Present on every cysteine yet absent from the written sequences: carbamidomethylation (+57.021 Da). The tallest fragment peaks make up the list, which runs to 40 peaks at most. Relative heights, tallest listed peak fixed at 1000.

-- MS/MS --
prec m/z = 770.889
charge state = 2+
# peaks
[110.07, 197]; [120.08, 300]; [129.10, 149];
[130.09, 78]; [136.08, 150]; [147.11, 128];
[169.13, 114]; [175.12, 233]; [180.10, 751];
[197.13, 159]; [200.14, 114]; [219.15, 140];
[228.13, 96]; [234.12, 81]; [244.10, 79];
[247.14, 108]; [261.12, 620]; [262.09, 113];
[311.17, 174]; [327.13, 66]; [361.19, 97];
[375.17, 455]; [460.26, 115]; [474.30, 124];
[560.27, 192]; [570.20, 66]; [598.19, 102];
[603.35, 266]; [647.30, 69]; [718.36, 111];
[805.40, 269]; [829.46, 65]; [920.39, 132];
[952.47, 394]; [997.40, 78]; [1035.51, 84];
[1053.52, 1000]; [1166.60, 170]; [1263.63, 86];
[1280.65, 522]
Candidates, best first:
1. LM(ox)NITFSDESVLR (0.99)
Explained intensity: 63%
Assignments: [(1053.52, "y9"), (261.12, "b2"), (1280.65, "y11"), (375.17, "b3"), (952.47, "y8"), (120.08, "imm F"), (805.40, "y7"), (603.35, "y5"), (175.12, "y1"), (311.17, "b3-CH4SO"), (1166.60, "y10"), (197.13, "b2-CH4SO"), (474.30, "y4"), (200.14, "internal-NI-CO"), (262.09, "internal-M(ox)N"), (228.13, "internal-NI"), (1263.63, "y11-NH3"), (1035.51, "y9-H2O")]

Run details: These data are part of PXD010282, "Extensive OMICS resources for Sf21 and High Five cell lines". Species in the dataset: Spodoptera frugiperda and Trichoplusia ni. Conditions of this sample: strain: Sf21; material: cells; extract: tryptic peptides, high pH reversed-phase prefractionated; method: MaxQuant Andromeda peak list, HCD FTMS. The digestion used trypsin. These are deconvoluted peaks, so an ion of higher charge, the precursor included, can appear at its 1+ m/z.